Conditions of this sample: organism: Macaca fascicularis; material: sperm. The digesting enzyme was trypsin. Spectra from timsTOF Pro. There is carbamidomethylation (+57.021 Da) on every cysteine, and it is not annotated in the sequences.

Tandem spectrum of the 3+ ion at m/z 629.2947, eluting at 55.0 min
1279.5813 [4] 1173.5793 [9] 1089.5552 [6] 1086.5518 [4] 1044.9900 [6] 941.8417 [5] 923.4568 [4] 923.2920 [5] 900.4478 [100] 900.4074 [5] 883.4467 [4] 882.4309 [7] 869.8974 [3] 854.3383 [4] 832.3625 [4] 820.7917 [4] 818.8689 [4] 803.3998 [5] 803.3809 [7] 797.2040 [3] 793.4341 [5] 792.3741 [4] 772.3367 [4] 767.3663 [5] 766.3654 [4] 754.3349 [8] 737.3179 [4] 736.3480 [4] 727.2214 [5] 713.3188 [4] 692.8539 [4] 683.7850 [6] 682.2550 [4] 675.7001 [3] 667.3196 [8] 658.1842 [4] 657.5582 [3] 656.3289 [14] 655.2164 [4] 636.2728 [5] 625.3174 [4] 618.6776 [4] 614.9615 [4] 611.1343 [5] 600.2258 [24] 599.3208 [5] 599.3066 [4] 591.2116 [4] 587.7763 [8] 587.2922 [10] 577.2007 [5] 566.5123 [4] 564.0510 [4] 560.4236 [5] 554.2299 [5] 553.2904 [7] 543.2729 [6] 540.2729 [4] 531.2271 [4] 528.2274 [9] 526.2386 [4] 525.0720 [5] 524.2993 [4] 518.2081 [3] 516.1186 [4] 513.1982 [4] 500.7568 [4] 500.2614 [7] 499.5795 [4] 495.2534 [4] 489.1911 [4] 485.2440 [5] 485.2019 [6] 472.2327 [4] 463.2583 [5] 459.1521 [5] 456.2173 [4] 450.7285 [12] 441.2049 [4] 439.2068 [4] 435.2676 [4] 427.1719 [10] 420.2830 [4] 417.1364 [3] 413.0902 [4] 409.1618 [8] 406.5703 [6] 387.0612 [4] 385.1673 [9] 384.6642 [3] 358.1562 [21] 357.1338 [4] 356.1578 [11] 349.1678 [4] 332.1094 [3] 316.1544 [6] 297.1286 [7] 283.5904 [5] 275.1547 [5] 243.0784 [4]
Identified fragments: y3 at 349.1678; y5 at 599.3066; y6 at 656.3289; y7 at 803.3998; y8 at 900.4478; y8(2+) at 450.7285; y9(2+) at 500.2614; y10 at 1086.5518; y11 at 1173.5793; y11(2+) at 587.2922; b2 at 243.0784; b3 at 356.1578; b4 at 485.2019; b5 at 600.2258; b6 at 713.3188; y8-H2O at 882.4309; int LED at 358.1562; int PFGH at 439.2068
ID: (pyro)-EMLEDISSVPFGHLDSK 70%